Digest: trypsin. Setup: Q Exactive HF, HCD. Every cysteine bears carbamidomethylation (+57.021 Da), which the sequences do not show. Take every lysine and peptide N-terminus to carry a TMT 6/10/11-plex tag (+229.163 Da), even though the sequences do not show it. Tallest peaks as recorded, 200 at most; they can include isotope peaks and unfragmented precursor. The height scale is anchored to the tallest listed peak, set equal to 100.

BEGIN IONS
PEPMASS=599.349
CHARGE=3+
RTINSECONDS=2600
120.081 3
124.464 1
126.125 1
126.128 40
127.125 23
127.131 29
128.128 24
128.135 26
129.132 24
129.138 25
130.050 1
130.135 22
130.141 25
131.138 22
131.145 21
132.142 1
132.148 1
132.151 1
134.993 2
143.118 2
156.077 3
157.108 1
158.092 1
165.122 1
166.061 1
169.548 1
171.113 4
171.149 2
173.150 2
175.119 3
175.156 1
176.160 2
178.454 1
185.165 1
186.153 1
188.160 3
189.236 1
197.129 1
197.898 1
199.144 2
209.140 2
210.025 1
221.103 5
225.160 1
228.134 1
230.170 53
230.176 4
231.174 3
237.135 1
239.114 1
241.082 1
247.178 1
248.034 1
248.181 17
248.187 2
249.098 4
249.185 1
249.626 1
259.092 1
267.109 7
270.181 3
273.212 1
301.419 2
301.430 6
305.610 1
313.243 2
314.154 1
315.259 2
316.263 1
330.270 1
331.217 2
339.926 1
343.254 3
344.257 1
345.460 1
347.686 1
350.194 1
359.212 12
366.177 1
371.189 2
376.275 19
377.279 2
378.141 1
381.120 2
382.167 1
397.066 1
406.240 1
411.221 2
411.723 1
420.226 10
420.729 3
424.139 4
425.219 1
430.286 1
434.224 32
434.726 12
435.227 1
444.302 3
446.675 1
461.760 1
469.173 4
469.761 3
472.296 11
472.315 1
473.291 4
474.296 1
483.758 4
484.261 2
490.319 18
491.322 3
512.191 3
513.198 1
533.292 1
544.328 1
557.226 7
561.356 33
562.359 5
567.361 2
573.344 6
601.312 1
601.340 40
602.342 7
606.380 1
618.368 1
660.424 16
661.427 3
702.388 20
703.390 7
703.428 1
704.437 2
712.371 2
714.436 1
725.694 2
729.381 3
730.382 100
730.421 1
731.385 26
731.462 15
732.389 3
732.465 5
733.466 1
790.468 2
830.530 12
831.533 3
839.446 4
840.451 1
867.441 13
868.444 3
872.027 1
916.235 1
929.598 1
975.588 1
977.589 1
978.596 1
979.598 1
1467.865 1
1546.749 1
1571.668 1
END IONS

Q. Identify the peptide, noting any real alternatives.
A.
* ELEEHVVAVANK, 0.99

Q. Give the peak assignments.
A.
126.125 → reporter
126.128 → reporter
127.125 → reporter
127.131 → reporter
128.128 → reporter
128.135 → reporter
129.132 → reporter
129.138 → reporter
130.135 → reporter
130.141 → reporter
131.138 → reporter
131.145 → reporter
132.142 → reporter+i
132.148 → reporter+i
143.118 → int VA-CO
171.113 → int VA
171.149 → int VV-CO
199.144 → int VV
209.140 → int HV-CO
230.170 → whole tag
231.174 → whole tag+i
237.135 → int HV
239.114 → int EH-CO
241.082 → int EE-H2O
249.098 → int EH-H2O
259.092 → int EE
267.109 → int EH
270.181 → int VVA
331.217 → a1
359.212 → b1
366.177 → int EHV
376.275 → y1
377.279 → y1+i
425.219 → b5-H2O^2
434.224 → b5^2
434.726 → b5^2+i
435.227 → b5^2+2i
444.302 → a2
472.296 → b2
473.291 → y2-NH3
474.296 → y2-NH3+i
483.758 → b6^2
484.261 → b6^2+i
490.319 → y2
491.322 → y2+i
533.292 → b7^2
544.328 → y3-NH3
561.356 → y3
562.359 → y3+i
573.344 → a3
601.340 → b3
602.342 → b3+i
660.424 → y4
661.427 → y4+i
702.388 → a4
703.390 → a4+i
712.371 → b4-H2O
714.436 → y5-NH3
730.382 → b4
731.385 → b4+i
731.462 → y5
732.389 → b4+2i
732.465 → y5+i
733.466 → y5+2i
830.530 → y6
831.533 → y6+i
839.446 → a5
840.451 → a5+i
867.441 → b5
868.444 → b5+i
929.598 → y7

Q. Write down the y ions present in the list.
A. y1, y2, y3, y4, y5, y6 and y7.